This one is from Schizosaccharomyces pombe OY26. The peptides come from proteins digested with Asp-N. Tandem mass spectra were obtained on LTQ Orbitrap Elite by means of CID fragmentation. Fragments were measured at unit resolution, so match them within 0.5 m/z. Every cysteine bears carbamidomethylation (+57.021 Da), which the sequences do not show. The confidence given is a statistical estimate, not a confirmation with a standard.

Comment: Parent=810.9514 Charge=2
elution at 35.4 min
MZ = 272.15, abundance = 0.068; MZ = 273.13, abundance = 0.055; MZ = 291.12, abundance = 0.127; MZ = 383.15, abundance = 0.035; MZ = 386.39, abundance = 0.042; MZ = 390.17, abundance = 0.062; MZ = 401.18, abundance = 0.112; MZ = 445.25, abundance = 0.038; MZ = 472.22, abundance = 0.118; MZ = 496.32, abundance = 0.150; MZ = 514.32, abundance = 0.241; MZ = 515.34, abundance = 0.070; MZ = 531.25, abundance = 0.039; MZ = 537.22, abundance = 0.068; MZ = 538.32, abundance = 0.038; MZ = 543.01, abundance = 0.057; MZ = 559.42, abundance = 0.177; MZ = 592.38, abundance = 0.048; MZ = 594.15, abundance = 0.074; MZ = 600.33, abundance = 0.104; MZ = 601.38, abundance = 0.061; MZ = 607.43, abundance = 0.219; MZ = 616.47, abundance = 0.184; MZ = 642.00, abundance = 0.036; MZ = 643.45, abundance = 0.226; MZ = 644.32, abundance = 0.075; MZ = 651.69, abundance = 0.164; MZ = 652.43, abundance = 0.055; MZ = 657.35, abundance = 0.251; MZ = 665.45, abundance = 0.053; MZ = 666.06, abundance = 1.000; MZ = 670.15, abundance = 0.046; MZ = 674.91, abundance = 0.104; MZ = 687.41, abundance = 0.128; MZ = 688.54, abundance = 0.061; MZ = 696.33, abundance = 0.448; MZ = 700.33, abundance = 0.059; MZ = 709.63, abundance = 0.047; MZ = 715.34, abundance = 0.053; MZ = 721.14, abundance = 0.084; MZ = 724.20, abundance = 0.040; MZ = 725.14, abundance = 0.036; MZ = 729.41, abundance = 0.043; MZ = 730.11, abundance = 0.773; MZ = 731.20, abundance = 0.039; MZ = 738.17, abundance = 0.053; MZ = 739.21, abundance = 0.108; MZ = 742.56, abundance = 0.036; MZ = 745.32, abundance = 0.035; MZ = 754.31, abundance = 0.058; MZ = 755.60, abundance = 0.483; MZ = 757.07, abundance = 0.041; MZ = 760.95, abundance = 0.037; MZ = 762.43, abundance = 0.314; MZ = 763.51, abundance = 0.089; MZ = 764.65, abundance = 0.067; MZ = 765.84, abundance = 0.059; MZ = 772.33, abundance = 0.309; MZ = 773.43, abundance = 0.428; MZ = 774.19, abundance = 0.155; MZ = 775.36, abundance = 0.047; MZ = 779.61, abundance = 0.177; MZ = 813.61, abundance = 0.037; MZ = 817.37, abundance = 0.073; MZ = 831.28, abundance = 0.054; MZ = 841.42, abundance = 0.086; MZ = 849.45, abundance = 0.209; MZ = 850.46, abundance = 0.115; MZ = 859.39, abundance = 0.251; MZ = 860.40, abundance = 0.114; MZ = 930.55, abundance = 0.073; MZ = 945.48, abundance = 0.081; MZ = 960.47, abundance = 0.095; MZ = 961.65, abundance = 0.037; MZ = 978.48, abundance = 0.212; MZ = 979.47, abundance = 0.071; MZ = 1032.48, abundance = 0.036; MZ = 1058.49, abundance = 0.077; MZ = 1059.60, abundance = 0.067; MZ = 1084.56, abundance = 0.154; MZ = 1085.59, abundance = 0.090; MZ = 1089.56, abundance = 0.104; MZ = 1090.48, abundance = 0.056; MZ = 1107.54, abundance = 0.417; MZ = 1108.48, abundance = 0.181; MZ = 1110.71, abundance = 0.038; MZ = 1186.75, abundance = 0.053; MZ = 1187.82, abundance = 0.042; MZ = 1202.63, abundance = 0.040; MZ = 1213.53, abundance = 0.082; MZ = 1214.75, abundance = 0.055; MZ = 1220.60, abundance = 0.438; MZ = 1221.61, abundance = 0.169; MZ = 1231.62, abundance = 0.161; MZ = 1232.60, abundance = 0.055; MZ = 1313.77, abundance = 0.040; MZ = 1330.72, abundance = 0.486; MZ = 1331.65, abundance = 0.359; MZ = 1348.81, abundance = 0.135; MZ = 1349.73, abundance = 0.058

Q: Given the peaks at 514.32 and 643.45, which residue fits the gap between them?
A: Peak-to-peak difference 129.13; matches glutamate (E), residue mass 129.04.

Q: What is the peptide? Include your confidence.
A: SGKKIEESPKFVKSG 99%

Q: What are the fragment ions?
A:
- y3+, 291.12
- b4-H2O+, 383.15
- y4+, 390.17
- b4+, 401.18
- b5-H2O+, 496.32
- b5+, 514.32
- b5+ iso1, 515.34
- y5+, 537.22
- b11++, 616.47
- b6+, 643.45
- b6+ iso1, 644.32
- y6+, 665.45
- b12++ or y12-H2O++, 666.06
- y12++, 674.91
- b13++ or y13-H2O++, 730.11
- y7-NH3+, 745.32
- b7-H2O+, 754.31
- y7+, 762.43
- y7+ iso1, 763.51
- b7+, 772.33
- b14++, 773.43
- b8-H2O+, 841.42
- y8+, 849.45
- y8+ iso1, 850.46
- b8+, 859.39
- b8+ iso1, 860.40
- y9-H2O+, 960.47
- y9-H2O+ iso1, 961.65
- y9+, 978.48
- y9+ iso1, 979.47
- b10+, 1084.56
- b10+ iso1, 1085.59
- y10-H2O+, 1089.56
- y10+, 1107.54
- y10+ iso1, 1108.48
- y11-H2O+, 1202.63
- b11-H2O+, 1213.53
- y11+, 1220.60
- y11+ iso1, 1221.61
- b11+, 1231.62
- b11+ iso1, 1232.60
- b12-NH3+, 1313.77
- b12+, 1330.72
- b12+ iso1, 1331.65
- y12+, 1348.81
- y12+ iso1, 1349.73

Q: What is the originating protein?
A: Elongation factor 1-alpha-A (tef101, P0CT53), residues 381 to 395; it is shared, with other genes numbering 1.

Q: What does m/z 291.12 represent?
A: The signal at m/z 291.12 corresponds to y3+, namely the last 3 residues (KSG), charge 1+.

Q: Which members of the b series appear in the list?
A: b4, b5, b6, b7, b8, b10, b11, b12 and b14.

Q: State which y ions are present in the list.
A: y3, y4, y5, y6, y7, y8, y9, y10, y11 and y12.